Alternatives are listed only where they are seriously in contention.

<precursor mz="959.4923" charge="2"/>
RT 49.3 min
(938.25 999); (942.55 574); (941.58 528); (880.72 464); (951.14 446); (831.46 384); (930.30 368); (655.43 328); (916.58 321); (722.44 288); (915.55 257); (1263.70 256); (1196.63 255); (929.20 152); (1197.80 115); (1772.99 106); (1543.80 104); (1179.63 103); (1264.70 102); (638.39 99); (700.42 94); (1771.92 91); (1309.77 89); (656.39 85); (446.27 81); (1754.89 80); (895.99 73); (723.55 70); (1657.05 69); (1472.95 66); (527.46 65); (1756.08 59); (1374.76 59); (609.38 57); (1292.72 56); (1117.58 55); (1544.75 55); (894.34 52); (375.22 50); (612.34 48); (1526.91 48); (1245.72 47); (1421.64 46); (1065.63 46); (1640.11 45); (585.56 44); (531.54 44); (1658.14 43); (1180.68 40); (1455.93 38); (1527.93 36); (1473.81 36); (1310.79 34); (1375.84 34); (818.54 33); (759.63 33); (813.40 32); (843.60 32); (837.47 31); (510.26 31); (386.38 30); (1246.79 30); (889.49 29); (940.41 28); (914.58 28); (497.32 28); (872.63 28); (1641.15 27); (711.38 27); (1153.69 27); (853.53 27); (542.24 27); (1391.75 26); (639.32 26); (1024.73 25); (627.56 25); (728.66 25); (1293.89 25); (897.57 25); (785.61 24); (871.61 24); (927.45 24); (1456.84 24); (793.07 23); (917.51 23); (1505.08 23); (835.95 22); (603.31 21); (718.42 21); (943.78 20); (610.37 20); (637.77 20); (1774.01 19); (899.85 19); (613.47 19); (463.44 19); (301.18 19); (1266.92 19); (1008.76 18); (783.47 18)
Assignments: 375.22 -> y3, 446.27 -> y4, 609.38 -> y5, 722.44 -> y6, 837.47 -> y7, 1065.63 -> y10, 1263.70 -> y12, 1391.75 -> y13, 880.72 -> y16 2+, 527.46 -> b4, 655.43 -> b5, 853.53 -> b7, 1196.63 -> b11, 1309.77 -> b12, 1543.80 -> b14, 1771.92 -> b16, 1245.72 -> y12-H2O, 1374.76 -> y13-NH3, 510.26 -> b4-NH3, 638.39 -> b5-NH3, 1179.63 -> b11-NH3, 1292.72 -> b12-NH3, 1754.89 -> b16-NH3, 386.38 -> a3, 610.37 -> y5 isotope, 639.32 -> b5-NH3 isotope, 656.39 -> b5 isotope, 723.55 -> y6 isotope, 1180.68 -> b11-NH3 isotope, 1197.80 -> b11 isotope, 1246.79 -> y12-H2O isotope, 1264.70 -> y12 isotope, 1293.89 -> b12-NH3 isotope, 1310.79 -> b12 isotope, 1375.84 -> y13-NH3 isotope, 1544.75 -> b14 isotope, 1756.08 -> b16-NH3 isotope, 1772.99 -> b16 isotope
First choice: (carb)-DRVIQPTGNGDLYALDK (moderate)

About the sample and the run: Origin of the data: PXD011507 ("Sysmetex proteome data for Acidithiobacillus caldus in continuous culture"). This sample is of Acidithiobacillus caldus origin. Experimental condition: strain: DSM 8584; genome: GCF_000175575.2; setting: axenic continuous culture, 38 °C; medium: Mackintosh basal salt medium with 5 mM potassium tetrathionate, pH 2.0. Peptides were generated by digestion with trypsin. Instrument and fragmentation method: LTQ Orbitrap Elite, CID. Low-resolution MS/MS; allow 0.5 m/z on fragment masses.